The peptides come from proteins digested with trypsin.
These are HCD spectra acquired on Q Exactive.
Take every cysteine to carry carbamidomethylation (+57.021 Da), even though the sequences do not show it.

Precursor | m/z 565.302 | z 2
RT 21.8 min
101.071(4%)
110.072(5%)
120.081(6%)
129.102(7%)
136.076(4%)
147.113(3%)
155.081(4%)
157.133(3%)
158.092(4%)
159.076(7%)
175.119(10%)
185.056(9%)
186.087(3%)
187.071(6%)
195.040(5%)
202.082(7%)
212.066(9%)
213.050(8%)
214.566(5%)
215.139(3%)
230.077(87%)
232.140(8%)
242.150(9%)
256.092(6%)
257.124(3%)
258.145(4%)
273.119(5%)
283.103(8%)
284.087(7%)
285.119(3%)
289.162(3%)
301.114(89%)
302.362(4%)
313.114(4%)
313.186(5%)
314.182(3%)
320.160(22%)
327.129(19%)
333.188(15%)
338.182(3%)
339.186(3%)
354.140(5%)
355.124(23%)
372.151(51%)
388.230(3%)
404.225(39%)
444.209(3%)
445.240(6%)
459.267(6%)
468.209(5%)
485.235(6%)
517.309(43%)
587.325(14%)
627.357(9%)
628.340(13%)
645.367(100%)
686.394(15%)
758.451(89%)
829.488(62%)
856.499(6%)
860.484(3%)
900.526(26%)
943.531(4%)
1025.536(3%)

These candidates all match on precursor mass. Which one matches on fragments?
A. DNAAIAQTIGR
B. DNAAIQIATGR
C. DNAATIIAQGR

DNAAIQIATGR, listed as B.

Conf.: 0.99
Matched peaks: y1 +R = 175.119 | y2 +G = 232.140 | y3 +T = 333.188 | y4 +A = 404.225 | y5 +I = 517.309 | y6 +Q = 645.367 | y7 +I = 758.451 | y8 +A = 829.488 | y9 +A = 900.526 | b2 +DN = 230.077 | b3 +A = 301.114 | b4 +A = 372.151 | b5 +I = 485.235 | y1-NH3 = 158.092 | y6-H2O = 627.357 | y6-NH3 = 628.340 | y6-H2O++ = 314.182 | b2-H2O = 212.066 | b2-NH3 = 213.050 | b3-H2O = 283.103 | b3-NH3 = 284.087 | b4-H2O = 354.140 | b4-NH3 = 355.124 | b5-NH3 = 468.209 | a2 = 202.082 | a3 = 273.119 | internal-TG = 159.076 | internal-NA = 186.087 | internal-IQ = 242.150 | internal-NAA = 257.124 | internal-AIQ = 313.186 | immonium Q = 101.071